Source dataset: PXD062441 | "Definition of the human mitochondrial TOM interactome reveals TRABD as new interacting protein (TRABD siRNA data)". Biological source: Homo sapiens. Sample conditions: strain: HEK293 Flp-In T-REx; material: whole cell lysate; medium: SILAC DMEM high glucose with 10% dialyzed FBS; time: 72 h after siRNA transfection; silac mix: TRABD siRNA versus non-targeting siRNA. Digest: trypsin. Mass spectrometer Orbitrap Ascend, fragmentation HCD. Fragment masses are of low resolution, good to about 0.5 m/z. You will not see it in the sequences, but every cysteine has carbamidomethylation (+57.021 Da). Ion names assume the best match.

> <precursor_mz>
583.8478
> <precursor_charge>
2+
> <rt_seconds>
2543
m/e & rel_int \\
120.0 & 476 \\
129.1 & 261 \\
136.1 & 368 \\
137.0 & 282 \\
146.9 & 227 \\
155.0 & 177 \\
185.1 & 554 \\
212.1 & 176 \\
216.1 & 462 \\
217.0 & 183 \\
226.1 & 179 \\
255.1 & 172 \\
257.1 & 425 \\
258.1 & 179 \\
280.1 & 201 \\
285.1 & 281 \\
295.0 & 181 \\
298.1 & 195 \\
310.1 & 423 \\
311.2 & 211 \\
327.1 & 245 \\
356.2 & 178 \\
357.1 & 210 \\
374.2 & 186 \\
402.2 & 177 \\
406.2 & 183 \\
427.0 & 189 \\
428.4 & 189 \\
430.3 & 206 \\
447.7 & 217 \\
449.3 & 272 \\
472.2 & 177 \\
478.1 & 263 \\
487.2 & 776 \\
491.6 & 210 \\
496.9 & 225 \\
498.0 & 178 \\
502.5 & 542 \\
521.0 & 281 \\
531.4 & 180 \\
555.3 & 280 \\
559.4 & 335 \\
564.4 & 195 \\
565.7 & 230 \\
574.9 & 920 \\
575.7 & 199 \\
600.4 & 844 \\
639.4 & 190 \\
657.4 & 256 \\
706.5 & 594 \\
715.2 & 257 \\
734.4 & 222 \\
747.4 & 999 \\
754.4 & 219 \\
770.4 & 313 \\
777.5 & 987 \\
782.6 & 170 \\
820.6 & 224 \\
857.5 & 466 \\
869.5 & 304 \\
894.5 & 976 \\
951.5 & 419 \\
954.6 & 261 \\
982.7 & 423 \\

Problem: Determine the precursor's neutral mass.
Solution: Computed: 1165.681 Da. Method: (m/z − 1.00728) × 2.

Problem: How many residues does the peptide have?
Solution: Peptide length = 9 residues.

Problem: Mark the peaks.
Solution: 185.1 y(1) | 298.1 y(2) | 295.0 b(2) | 770.4 b(6) | 869.5 b(7) | 982.7 b(8) | 280.1 y(2)-H2O | 639.4 b(5)-H2O or y(5)-H2O | 657.4 y(5) or b(5) | 574.9 precursor-H2O^2 | 120.0 Imm-F

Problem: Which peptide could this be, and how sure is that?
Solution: R(+10)QNTFLVLR(+10)
Conf.: 95%
Also possible: none in contention

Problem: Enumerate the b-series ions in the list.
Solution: b2, b6, b7 and b8.

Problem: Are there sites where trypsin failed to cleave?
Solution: None present.

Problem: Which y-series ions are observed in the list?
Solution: y1 and y2.

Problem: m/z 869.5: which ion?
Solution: The peak at m/z 869.5 is assigned to b(7), which represents the first 7 residues (RQNTFLV), charge 1+.